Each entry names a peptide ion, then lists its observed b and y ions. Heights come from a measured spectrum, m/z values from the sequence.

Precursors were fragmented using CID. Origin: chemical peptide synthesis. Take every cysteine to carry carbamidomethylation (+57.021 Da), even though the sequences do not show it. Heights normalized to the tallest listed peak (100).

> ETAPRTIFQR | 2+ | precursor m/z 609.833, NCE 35
175.119|3.0 = y1,
278.148|2.0 = b5(2+),
302.135|1.0 = b3,
303.178|2.0 = y2,
328.672|1.0 = b6(2+),
332.692|2.0 = y5(2+),
399.187|2.0 = b4,
410.743|3.0 = y6(2+),
450.246|24.0 = y3,
458.748|2.0 = b8(2+),
459.269|12.0 = y7(2+),
494.788|12.0 = y8(2+),
522.777|11.0 = b9(2+),
545.312|100.0 = y9(2+),
555.289|8.0 = b5,
563.330|8.0 = y4,
656.336|2.0 = b6,
664.378|12.0 = y5,
769.420|4.0 = b7,
916.489|7.0 = b8,
917.532|3.0 = y7,
1044.547|12.0 = b9

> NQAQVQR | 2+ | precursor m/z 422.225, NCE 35
175.119|14.0 = y1,
243.109|46.0 = b2,
303.178|15.0 = y2,
314.146|15.0 = b3,
365.204|8.0 = y6(2+),
402.246|25.0 = y3,
442.204|7.0 = b4,
530.305|27.0 = y4,
541.273|7.0 = b5,
601.342|100.0 = y5,
669.331|5.0 = b6

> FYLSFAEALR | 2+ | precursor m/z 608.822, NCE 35
175.119|2.0 = y1,
288.203|7.0 = y2,
311.139|49.0 = b2,
353.698|1.0 = y6(2+),
359.240|11.0 = y3,
397.214|1.0 = y7(2+),
424.223|21.0 = b3,
453.756|39.0 = y8(2+),
488.283|23.0 = y4,
511.255|17.0 = b4,
535.287|3.0 = y9(2+),
559.320|50.0 = y5,
658.324|9.0 = b5,
706.388|36.0 = y6,
729.361|8.0 = b6,
793.420|89.0 = y7,
858.403|6.0 = b7,
906.504|100.0 = y8,
929.440|5.0 = b8,
1042.524|8.0 = b9,
1069.568|3.0 = y9

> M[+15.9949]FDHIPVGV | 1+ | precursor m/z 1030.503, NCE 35
371.229|2.0 = y4,
410.138|2.0 = b3,
484.313|2.0 = y5,
547.197|26.0 = b4,
621.372|3.0 = y6,
660.281|100.0 = b5,
757.334|1.0 = b6,
856.402|10.0 = b7,
913.424|4.0 = b8

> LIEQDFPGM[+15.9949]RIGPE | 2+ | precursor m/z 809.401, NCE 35
245.113|4.0 = y2,
302.135|8.0 = y3,
356.218|2.0 = b3,
415.219|3.0 = y4,
436.718|3.0 = y8(2+),
484.277|2.0 = b4,
571.320|13.0 = y5,
599.304|9.0 = b5,
602.295|2.0 = b10(2+),
631.795|5.0 = y11(2+),
658.837|2.0 = b11(2+),
687.348|5.0 = b12(2+),
696.317|9.0 = y12(2+),
718.355|9.0 = y6,
735.874|16.0 = b13(2+),
746.372|24.0 = b6,
752.859|3.0 = y13(2+),
775.377|6.0 = y7,
843.425|2.0 = b7,
872.429|100.0 = y8,
900.446|3.0 = b8,
1019.498|22.0 = y9,
1047.482|6.0 = b9,
1134.525|11.0 = y10,
1203.583|7.0 = b10,
1262.583|5.0 = y11,
1316.667|23.0 = b11,
1373.688|11.0 = b12,
1391.626|3.0 = y12